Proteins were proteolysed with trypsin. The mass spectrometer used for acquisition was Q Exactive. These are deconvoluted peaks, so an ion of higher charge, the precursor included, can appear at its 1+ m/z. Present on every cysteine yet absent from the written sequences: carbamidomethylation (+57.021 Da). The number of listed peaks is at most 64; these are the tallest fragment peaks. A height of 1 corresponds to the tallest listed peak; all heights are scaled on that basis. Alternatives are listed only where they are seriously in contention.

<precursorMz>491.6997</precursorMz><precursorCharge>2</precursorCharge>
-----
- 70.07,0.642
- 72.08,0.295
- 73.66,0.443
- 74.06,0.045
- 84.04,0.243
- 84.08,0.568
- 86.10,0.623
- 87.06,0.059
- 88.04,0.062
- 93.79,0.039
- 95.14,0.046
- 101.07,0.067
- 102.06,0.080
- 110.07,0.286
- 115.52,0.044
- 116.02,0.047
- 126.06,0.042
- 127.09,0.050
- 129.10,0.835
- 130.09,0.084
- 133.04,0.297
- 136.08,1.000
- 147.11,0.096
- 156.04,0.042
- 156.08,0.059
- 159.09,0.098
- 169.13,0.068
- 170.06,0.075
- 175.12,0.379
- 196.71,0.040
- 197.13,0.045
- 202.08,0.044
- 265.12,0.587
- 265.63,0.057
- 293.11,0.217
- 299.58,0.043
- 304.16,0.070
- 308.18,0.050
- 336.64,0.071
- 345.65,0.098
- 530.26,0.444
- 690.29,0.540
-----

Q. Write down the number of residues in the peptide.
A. Residues: 7.

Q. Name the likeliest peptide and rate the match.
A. YECPEER
Confidence: probable, 90%

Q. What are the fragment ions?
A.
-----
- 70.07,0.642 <P immonium>
- 72.08,0.295 <unknown>
- 73.66,0.443 <unknown>
- 74.06,0.045 <unknown>
- 84.04,0.243 <E-18 immonium>
- 84.08,0.568 <unknown>
- 86.10,0.623 <unknown>
- 87.06,0.059 <unknown>
- 88.04,0.062 <unknown>
- 93.79,0.039 <unknown>
- 95.14,0.046 <unknown>
- 101.07,0.067 <unknown>
- 102.06,0.080 <E immonium>
- 110.07,0.286 <unknown>
- 115.52,0.044 <unknown>
- 116.02,0.047 <unknown>
- 126.06,0.042 <unknown>
- 127.09,0.050 <unknown>
- 129.10,0.835 <unknown>
- 130.09,0.084 <unknown>
- 133.04,0.297 <C(cam) immonium>
- 136.08,1.000 <Y immonium>
- 147.11,0.096 <unknown>
- 156.04,0.042 <unknown>
- 156.08,0.059 <unknown>
- 159.09,0.098 <unknown>
- 169.13,0.068 <unknown>
- 170.06,0.075 <unknown>
- 175.12,0.379 <y1>
- 196.71,0.040 <unknown>
- 197.13,0.045 <unknown>
- 202.08,0.044 <unknown>
- 265.12,0.587 <a2>
- 265.63,0.057 <y4^2>
- 293.11,0.217 <b2>
- 299.58,0.043 <unknown>
- 304.16,0.070 <y2>
- 308.18,0.050 <unknown>
- 336.64,0.071 <y5-18^2>
- 345.65,0.098 <y5^2>
- 530.26,0.444 <y4>
- 690.29,0.540 <y5>
-----

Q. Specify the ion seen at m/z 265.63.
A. The annotation at m/z 265.63 is y4^2, which stands for the last 4 residues (PEER), charge 2+.

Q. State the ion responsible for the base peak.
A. What appears at m/z 136.08 is Y immonium, namely the immonium ion of tyrosine.

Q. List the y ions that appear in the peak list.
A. y1, y2, y4 and y5.